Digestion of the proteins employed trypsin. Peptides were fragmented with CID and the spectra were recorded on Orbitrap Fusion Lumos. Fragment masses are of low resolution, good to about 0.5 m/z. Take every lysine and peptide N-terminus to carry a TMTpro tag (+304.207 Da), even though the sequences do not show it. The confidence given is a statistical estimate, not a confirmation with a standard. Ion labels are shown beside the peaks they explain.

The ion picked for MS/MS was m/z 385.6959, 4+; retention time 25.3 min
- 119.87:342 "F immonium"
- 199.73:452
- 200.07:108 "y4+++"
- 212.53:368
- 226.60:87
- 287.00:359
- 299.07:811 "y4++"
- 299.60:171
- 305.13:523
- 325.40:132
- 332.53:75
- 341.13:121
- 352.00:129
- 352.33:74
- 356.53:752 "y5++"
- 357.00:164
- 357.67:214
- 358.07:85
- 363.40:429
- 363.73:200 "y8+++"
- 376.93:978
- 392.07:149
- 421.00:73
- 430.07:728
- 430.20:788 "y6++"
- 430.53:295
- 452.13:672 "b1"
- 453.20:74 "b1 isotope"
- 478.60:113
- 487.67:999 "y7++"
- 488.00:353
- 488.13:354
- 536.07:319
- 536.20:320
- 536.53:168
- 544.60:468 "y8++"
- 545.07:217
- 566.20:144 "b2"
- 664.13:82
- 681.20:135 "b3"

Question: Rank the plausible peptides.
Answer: {"FNDFDHRER": 0.98}

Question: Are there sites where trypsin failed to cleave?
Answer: 1, after R7.